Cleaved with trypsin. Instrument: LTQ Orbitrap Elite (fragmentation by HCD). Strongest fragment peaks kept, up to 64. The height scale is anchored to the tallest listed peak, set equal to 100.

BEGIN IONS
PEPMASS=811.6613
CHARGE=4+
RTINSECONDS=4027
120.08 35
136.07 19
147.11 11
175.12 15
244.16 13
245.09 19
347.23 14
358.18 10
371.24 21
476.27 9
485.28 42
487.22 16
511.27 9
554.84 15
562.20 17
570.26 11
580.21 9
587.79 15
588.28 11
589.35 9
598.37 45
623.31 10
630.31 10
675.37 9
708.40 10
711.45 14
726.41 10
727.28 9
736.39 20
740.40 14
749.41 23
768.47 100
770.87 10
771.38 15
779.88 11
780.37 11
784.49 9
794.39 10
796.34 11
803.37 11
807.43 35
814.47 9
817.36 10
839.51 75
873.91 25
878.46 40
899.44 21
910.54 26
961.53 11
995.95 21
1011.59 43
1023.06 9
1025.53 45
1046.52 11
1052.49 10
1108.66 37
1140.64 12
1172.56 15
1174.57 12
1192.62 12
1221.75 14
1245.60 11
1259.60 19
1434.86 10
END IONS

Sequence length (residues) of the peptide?
It has 29 residues.

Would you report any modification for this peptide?
Yes, record deamidation on N13 and oxidation on M17.

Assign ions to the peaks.
m/z 120.08: imm(F)
m/z 136.07: imm(Y)
m/z 175.12: y(1)
m/z 245.09: PM[Oxidation] internal
m/z 358.18: LPM[Oxidation] internal
m/z 371.24: y(3)
m/z 485.28: y(4)
m/z 487.22: PM[Oxidation]IE internal
m/z 511.27: b(4)
m/z 587.79: b(9)++
m/z 598.37: y(5)
m/z 623.31: b(10)++
m/z 711.45: y(6)
m/z 740.40: y(14)-H2O++
m/z 749.41: y(14)++
m/z 768.47: y(7)
m/z 771.38: b(6)
m/z 817.36: b(14)++
m/z 839.51: y(8)
m/z 873.91: b(15)++
m/z 899.44: b(7)
m/z 910.54: y(9)
m/z 995.95: b(17)++
m/z 1011.59: y(10)
m/z 1046.52: b(8)
m/z 1052.49: b(18)++
m/z 1140.64: y(11)
m/z 1174.57: b(9)
m/z 1245.60: b(10)

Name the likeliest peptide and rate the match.
1) YPHLPYQFQASEN[Deamidated]GLPM[Oxidation]IETAAGLLNPVR [0.90]

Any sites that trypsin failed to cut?
None were missed.

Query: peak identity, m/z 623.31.
The ion at m/z 623.31 is b(10)++, corresponding to the first 10 residues (YPHLPYQFQA), charge 2+.

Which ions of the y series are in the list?
y1, y3, y4, y5, y6, y7, y8, y9, y10, y11 and y14.